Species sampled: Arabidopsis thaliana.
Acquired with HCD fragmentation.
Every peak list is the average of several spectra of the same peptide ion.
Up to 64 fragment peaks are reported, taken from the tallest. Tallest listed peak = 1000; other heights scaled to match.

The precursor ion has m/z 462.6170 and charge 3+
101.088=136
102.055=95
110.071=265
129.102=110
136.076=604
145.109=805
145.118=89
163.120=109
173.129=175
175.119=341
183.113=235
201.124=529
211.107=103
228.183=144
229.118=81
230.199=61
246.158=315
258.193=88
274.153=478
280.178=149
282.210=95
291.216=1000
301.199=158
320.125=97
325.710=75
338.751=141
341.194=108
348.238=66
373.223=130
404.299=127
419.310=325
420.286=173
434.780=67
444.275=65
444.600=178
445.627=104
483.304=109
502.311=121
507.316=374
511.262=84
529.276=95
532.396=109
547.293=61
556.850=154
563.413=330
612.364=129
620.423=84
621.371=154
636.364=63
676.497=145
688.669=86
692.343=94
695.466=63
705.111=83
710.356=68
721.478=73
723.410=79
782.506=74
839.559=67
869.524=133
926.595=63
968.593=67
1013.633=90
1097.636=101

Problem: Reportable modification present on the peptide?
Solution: Yes, it has an iTRAQ 4-plex tag on the N-terminus, an iTRAQ 4-plex tag on K7 and an iTRAQ 4-plex tag on K8.

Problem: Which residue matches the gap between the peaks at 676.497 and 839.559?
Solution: They sit 163.062 apart, and that matches tyrosine (Y) (residue mass 163.063).

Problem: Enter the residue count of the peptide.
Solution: 8 residues in total.

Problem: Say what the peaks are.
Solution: [(291.216, "y1"), (145.109, "cleaved tag"), (136.076, "immonium Y"), (274.153, "b1"), (507.316, "y6^2+"), (563.413, "y2"), (246.158, "a1"), (420.286, "y4^2+"), (556.850, "y7^2+"), (676.497, "y3"), (338.751, "y3^2+"), (373.223, "b2"), (282.210, "y2^2+"), (529.276, "b4-H2O"), (102.055, "immonium E"), (692.343, "b5-H2O"), (1013.633, "y6"), (710.356, "b5"), (839.559, "y4"), (926.595, "y5")]

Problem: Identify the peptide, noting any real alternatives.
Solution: [+144.1021]-EVSSYLK[+144.1021]K[+144.1021] (prob. 0.99)

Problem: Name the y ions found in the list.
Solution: y1, y2, y3, y4, y5, y6 and y7.

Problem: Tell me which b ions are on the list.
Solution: b1, b2 and b5.

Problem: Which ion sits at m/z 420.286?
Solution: The m/z 420.286 peak is y4^2+, meaning the last 4 residues (YLKK), charge 2+.